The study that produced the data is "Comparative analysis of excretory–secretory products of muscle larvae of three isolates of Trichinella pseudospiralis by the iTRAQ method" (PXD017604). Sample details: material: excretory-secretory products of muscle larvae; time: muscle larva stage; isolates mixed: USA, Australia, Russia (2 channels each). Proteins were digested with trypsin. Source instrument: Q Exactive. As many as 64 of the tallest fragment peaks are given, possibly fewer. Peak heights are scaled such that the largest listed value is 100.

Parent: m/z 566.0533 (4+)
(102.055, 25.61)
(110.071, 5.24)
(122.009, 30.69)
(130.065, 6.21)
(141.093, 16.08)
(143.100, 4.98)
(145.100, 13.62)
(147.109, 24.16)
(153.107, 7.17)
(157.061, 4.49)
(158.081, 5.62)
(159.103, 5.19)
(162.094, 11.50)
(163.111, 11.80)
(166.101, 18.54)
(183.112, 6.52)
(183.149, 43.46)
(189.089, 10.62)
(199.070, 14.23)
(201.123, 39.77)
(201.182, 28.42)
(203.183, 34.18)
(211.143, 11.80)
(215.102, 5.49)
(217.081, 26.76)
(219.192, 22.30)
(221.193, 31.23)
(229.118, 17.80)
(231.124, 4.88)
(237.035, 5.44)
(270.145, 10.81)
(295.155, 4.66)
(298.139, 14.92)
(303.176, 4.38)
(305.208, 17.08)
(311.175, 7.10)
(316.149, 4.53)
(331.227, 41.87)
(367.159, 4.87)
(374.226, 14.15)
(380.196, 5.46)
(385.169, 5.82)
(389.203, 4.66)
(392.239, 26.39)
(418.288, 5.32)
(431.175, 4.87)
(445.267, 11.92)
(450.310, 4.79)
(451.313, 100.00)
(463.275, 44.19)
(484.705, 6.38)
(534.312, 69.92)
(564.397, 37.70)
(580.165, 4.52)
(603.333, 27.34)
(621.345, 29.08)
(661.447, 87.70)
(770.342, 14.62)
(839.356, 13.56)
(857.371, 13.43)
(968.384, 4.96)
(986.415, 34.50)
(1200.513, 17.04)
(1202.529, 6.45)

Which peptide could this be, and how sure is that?
* [iTRAQ8plex]-SAASC[Methylthio]SEVDISSLPLK[iTRAQ8plex], probability 0.99

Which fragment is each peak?
mz,ion
102.055,imm. E
183.112,internal-IS-H2O
183.149,internal-LP-CO
199.070,internal-SE-H2O
201.123,internal-IS
211.143,internal-LP
215.102,internal-VD
217.081,internal-SE
229.118,internal-EV
237.035,internal-SC[Methylthio]
298.139,internal-SEV-H2O
305.208,whole tag
316.149,internal-SEV
331.227,y(3)²⁺
392.239,b(1)
431.175,internal-SEVD
445.267,b(2)-H2O
451.313,y(1)
463.275,b(2)
534.312,b(3)
564.397,y(2)
603.333,b(4)-H2O
621.345,b(4)
661.447,y(3)
770.342,b(5)
839.356,b(6)-H2O
857.371,b(6)
986.415,b(7)
1200.513,b(9)

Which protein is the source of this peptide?
Uncharacterized protein (T4E_4996, A0A0V0XJ19), residues 132 to 147 (not unique: other genes encoding it, 3).